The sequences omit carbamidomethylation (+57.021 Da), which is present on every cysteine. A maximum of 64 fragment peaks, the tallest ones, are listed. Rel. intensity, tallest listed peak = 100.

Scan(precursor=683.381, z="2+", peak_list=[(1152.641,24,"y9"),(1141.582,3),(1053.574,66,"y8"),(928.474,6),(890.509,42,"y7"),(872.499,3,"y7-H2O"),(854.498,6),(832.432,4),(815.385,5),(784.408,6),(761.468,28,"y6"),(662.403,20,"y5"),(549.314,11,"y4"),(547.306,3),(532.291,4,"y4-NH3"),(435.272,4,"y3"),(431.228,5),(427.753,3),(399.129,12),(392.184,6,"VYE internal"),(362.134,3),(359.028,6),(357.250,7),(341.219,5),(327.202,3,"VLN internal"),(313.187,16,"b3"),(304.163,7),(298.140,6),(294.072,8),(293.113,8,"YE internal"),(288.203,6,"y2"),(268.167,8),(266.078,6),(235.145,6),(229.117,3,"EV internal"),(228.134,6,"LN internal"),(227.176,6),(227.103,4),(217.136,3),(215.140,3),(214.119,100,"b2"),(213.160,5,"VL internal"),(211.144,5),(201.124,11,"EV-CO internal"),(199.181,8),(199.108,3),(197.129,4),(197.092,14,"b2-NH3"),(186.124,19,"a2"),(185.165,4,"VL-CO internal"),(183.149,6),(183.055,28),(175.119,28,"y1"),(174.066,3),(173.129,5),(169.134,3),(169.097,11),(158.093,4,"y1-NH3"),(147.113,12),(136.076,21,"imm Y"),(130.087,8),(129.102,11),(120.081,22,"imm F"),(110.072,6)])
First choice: VNVYEVLNFIR, confident
Modified residues: none | Monoisotopic mass: 1364.7452 Da | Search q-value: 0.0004 | Measured neutral mass: 1364.747 Da | Stretches of unproven order: V1-N2

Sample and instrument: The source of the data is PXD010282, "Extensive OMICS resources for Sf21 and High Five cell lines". Species in the dataset: Spodoptera frugiperda and Trichoplusia ni. Sample conditions: strain: Sf21; material: cells; extract: tryptic peptides, high pH reversed-phase prefractionated; method: MaxQuant Andromeda peak list, HCD FTMS. The digest was prepared with trypsin. Processing: isotope clusters collapsed and converted to charge 1; other peaks left as measured.